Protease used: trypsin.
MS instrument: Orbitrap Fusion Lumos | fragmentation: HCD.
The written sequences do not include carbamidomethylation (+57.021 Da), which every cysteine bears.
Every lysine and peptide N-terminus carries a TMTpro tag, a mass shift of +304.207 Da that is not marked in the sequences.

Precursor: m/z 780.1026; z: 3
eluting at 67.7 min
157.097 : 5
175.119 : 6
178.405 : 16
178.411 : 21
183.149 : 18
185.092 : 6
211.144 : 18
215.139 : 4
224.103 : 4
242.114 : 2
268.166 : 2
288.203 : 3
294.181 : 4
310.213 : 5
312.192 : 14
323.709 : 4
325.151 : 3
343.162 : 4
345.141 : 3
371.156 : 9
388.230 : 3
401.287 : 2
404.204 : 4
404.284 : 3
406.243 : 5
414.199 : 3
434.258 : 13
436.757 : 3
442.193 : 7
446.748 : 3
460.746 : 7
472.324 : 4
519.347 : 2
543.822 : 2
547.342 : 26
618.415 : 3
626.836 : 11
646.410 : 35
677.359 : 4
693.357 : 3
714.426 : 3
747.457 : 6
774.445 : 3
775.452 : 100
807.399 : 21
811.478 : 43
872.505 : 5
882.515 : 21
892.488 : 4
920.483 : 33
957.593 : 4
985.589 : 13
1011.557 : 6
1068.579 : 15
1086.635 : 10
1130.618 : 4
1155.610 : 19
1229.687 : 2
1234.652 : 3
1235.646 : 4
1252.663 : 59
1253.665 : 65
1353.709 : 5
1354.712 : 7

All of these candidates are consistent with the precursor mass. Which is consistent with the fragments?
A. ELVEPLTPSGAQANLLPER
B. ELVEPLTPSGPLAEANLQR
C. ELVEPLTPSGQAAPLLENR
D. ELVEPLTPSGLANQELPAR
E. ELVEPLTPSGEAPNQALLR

E = ELVEPLTPSGEAPNQALLR. For the b and y ions, the match counts are 15 for A, 15 for B, 15 for C, 15 for D and 22 for E.

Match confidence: confident
Marked peaks:
m/z 157.097: internal-PS-CO
m/z 175.119: y1
m/z 183.149: internal-PL-CO
m/z 185.092: internal-PS
m/z 211.144: internal-PL
m/z 215.139: internal-LT
m/z 224.103: internal-PSG-H2O
m/z 242.114: internal-PSG
m/z 288.203: y2
m/z 294.181: internal-PLT-H2O
m/z 312.192: internal-PLT
m/z 343.162: internal-TPSG
m/z 345.141: internal-SGEA
m/z 371.156: internal-PSGE
m/z 401.287: y3
m/z 406.243: y7 2+
m/z 434.258: b1
m/z 442.193: internal-PSGEA
m/z 472.324: y4
m/z 519.347: a2
m/z 547.342: b2
m/z 618.415: a3
m/z 626.836: y12 2+
m/z 646.410: b3
m/z 677.359: y13 2+
m/z 714.426: y6
m/z 747.457: a4
m/z 775.452: b4
m/z 811.478: y7
m/z 872.505: b5
m/z 882.515: y8
m/z 957.593: a6
m/z 985.589: b6
m/z 1011.557: y9
m/z 1068.579: y10
m/z 1086.635: b7
m/z 1155.610: y11
m/z 1234.652: y12-H2O
m/z 1235.646: y12-NH3
m/z 1252.663: y12
m/z 1253.665: y12 isotope
m/z 1353.709: y13
m/z 1354.712: y13 isotope